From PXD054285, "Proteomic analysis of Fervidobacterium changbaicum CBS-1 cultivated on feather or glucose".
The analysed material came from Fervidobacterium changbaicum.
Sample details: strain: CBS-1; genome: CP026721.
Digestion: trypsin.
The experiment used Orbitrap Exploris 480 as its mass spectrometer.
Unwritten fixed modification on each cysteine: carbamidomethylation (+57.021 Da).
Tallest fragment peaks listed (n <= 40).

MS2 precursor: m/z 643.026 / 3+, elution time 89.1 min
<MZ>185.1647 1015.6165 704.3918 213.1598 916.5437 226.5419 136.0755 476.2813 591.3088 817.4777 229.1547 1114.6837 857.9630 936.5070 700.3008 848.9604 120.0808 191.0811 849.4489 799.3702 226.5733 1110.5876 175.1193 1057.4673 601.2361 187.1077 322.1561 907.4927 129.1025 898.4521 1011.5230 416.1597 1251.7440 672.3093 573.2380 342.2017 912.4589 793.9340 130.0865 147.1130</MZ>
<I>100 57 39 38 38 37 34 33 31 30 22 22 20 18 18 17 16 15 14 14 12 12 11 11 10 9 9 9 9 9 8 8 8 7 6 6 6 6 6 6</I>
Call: LVEYGNHVVVLLDSLTR - 99%
PTMs: none; Formula: C87H143N23O26; Theoretical neutral mass: 1926.0575 Da
Fragment ions: 136.0755 imm Y; 175.1193 y1; 185.1647 a2; 213.1598 b2; 342.2017 b3; 476.2813 y4; 591.3088 y5; 704.3918 y6; 817.4777 y7; 848.9604 y15-H2O²⁺; 849.4489 y15-NH3²⁺; 857.9630 y15²⁺; 907.4927 y16²⁺; 912.4589 b8; 916.5437 y8; 1011.5230 b9; 1015.6165 y9; 1110.5876 b10; 1114.6837 y10; 1251.7440 y11